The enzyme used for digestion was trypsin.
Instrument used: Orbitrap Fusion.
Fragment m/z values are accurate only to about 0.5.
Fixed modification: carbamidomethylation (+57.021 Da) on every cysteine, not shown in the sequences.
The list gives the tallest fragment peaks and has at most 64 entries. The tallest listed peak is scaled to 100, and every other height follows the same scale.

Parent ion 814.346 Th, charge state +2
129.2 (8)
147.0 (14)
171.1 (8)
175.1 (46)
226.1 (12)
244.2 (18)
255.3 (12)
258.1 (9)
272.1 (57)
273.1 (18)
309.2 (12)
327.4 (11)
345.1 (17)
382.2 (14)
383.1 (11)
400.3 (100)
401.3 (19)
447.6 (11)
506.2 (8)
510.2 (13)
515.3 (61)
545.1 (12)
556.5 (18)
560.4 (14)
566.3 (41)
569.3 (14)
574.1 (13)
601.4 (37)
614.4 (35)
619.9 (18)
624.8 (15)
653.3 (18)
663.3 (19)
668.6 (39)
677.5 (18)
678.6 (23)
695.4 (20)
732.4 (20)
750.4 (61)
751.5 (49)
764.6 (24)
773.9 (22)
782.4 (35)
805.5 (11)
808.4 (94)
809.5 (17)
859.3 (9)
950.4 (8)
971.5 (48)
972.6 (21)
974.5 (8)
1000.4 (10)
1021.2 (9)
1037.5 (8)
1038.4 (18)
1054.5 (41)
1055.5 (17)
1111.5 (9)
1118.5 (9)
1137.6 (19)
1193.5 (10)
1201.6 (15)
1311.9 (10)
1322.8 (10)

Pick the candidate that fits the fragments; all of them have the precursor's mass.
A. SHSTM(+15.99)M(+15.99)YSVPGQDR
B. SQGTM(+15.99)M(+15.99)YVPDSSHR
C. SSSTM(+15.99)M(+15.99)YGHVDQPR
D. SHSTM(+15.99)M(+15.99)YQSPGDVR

SSSTM(+15.99)M(+15.99)YGHVDQPR (C). b and y ions with a match: 2 for A, 5 for B, 11 for C and 4 for D.

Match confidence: near certain
Marked peaks: 400.3 is y3; 808.4 is y7; 515.3 is y4; 272.1 is y2; 751.5 is y6; 971.5 is y8; 175.1 is b2 or y1; 614.4 is y5; 972.6 is y8 isotope; 401.3 is y3 isotope; 244.2 is b3-H2O; 809.5 is y7 isotope; 345.1 is b4-H2O; 382.2 is y3-H2O; 510.2 is b5; 805.5 is precursor-H2O 2+; 1118.5 is y9; 859.3 is b8-H2O